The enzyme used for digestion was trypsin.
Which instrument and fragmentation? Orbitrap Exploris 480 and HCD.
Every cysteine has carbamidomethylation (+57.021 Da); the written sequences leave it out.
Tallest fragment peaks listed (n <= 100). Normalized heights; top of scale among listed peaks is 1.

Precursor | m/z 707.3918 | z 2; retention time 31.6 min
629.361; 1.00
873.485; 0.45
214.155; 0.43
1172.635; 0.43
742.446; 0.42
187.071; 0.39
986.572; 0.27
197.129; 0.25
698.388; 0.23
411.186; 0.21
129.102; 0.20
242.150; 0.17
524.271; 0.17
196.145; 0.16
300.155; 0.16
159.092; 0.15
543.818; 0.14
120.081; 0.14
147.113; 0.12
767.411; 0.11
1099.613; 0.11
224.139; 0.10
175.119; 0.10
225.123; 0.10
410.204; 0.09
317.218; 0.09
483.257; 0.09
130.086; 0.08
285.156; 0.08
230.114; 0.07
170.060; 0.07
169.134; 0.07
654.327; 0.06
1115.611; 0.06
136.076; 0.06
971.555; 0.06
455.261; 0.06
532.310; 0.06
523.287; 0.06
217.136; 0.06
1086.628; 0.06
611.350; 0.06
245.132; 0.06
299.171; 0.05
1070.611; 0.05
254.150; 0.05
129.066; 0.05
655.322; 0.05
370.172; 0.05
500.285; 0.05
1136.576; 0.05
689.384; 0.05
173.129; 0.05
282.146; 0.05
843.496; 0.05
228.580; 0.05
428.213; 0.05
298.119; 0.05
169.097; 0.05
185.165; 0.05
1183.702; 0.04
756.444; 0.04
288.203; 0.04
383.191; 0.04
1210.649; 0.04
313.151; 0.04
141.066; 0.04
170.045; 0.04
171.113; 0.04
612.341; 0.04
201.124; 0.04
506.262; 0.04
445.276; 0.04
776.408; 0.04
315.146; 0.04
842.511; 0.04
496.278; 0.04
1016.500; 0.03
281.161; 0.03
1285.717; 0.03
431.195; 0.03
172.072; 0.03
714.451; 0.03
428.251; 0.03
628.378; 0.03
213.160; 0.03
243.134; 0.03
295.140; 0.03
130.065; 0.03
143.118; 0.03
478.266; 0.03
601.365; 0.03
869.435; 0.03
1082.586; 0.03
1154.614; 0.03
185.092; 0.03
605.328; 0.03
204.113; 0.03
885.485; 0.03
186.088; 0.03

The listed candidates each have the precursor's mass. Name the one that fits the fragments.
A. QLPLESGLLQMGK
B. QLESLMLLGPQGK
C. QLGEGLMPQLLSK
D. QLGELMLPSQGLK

The answer is D, QLGELMLPSQGLK. Matching the b and y ions to the spectrum gives 5 for A, 6 for B, 8 for C and 14 for D.

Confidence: 99%
Explained peaks: 147.113 y1, 317.218 y3, 445.276 y4, 532.310 y5, 629.361 y6, 742.446 y7, 873.485 y8, 986.572 y9, 1115.611 y10, 1172.635 y11, 1285.717 y12, 242.150 b2, 299.171 b3, 428.213 b4, 129.102 y1-H2O, 130.086 y1-NH3, 428.251 y4-NH3, 611.350 y6-H2O, 1154.614 y11-H2O, 224.139 b2-H2O, 225.123 b2-NH3, 281.161 b3-H2O, 282.146 b3-NH3, 410.204 b4-H2O, 411.186 b4-NH3, 523.287 b5-H2O, 524.271 b5-NH3, 654.327 b6-H2O, 767.411 b7-H2O, 1136.576 b11-H2O, 214.155 a2, 698.388 parent-H2O++, 143.118 internal LG-CO, 171.113 internal LG, 185.092 internal PS, 186.088 internal QG, 187.071 internal GE, 217.136 internal LM-CO, 243.134 internal EL, 245.132 internal LM, 295.140 internal PSQ-H2O, 300.155 internal LGE, 313.151 internal PSQ, 370.172 internal PSQG, 431.195 internal GELM, 483.257 internal PSQGL
Probably mixed in: NGLLFTYGVTGSGK (2+), giving 172.072 b2, 285.156 b3, 605.328 y7, 869.435 y9, 1016.500 y10